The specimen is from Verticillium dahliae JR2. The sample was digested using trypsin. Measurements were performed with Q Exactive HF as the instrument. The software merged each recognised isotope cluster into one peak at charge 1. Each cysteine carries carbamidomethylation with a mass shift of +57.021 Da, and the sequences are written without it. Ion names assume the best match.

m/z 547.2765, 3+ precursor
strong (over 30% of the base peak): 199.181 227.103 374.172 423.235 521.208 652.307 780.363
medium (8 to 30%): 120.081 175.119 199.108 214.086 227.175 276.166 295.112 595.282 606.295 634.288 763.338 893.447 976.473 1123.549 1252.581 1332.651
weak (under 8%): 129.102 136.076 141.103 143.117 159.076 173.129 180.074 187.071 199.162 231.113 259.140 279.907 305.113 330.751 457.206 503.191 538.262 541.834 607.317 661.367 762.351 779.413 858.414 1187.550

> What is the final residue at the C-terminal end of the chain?
Arginine [R].

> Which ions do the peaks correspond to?
175.119: y1, 276.166: y2, 423.235: y3, 538.262: y4, 595.282: y5, 652.307: y6, 780.363: y7, 893.447: y8, 1187.550: y10, 227.175: b2, 259.140: y2-NH3, 634.288: y6-H2O, 762.351: y7-H2O, 763.338: y7-NH3, 1123.549: y10-CH4SO, 199.181: a2, 199.108: internal PE-CO, 227.103: internal PE, 295.112: internal FM[Oxidation], 374.172: internal PEF, 521.208: internal PEFM[Oxidation], 120.081: immonium F

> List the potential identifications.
{"IIPEFM[Oxidation]LQGGDFTR": "99%"}

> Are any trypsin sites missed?
No, none.

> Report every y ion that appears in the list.
y1, y2, y3, y4, y5, y6, y7, y8 and y10.